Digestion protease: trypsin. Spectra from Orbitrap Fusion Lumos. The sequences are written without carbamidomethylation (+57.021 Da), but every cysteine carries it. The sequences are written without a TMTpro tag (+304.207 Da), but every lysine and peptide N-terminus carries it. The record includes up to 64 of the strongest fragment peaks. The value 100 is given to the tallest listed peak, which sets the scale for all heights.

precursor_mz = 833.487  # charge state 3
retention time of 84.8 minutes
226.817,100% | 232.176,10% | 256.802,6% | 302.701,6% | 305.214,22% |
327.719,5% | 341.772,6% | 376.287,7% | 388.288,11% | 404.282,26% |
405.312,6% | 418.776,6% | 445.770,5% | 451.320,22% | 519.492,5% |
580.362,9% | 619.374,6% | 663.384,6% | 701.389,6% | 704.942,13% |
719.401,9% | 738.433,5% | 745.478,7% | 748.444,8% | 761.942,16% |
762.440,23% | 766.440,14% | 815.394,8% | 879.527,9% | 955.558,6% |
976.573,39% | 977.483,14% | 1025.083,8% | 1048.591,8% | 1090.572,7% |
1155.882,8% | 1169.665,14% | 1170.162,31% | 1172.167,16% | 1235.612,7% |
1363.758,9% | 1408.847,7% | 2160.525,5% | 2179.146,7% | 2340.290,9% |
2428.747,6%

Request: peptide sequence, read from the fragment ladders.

The precursor appears at m/z 833.487 with charge 3+; its neutral mass is 2497.439 Da.

y ions: C-terminus first, starting mass water plus a proton (19.018):
y1 451.320: +432.302 = K(+304.21)
y2 580.362: +129.042 = E
y3 766.440: +186.078 = W
y4 879.527: +113.087 = L/I
y5 976.573: +97.046 = P
Delta mass, final y ion to intact peptide (MH+): 1521.87 = residues left unassigned

b-ion series, N-terminus onward, starting at 1.007 (a proton):
b1 404.282: +403.275 = V with the terminal +304.21
b3 719.401: +315.119 = tentatively E + W, order unknown
b5 977.483: +258.082 = possibly E + E
b6 1090.572: +113.089 = L/I

The complement of y 976.573 lies 432.31 from b 1090.572: K(+304.21)

These singly charged ions give only part of the sequence: V(315.119 Da)(258.082 Da)LKPLWEK. Any L could be I.

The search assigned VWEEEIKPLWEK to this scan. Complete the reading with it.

Gap 315.119 -> WE (315.122)
Gap 258.082 -> EE (258.085)
Peptide mass: 2497.440 Da (calculated).

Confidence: 99%
Fragment ions: 451.320 y1, 580.362 y2, 766.440 y3, 879.527 y4, 976.573 y5, 704.942 y6 2+, 404.282 b1, 719.401 b3, 977.483 b5, 1090.572 b6, 761.942 b7 2+, 701.389 b3-H2O, 376.287 a1, 305.214 tag ion, 762.440 b7 2+ iso1